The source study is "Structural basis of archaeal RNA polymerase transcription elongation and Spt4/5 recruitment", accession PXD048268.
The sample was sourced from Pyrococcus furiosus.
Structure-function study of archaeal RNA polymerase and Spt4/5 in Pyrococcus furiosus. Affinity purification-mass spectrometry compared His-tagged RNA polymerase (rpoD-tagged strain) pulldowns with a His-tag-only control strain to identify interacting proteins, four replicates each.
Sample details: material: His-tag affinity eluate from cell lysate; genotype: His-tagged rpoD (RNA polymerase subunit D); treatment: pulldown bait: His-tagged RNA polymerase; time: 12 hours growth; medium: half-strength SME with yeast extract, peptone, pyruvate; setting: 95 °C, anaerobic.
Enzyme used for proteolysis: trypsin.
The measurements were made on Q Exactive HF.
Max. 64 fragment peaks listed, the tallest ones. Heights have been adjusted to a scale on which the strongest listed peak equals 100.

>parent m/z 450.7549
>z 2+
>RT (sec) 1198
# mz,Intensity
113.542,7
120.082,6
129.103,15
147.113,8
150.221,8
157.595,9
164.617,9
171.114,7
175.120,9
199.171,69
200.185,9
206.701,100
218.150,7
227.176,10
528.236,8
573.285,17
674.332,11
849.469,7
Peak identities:
m/z 129.103: y1-H2O
m/z 147.113: y1
m/z 218.150: y2
m/z 227.176: b2
m/z 573.285: y5
m/z 674.332: y6
Match: LITPEEAK
Reliability: 99%
Runners-up: n/a
Modified residues: none
Calculated mass: 899.4964 Da
Precursor error: -1.3 ppm
Intensity explained: 22%
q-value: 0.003
Precursor neutral mass: 899.495 Da
Residues whose order the peaks leave open: P4-E6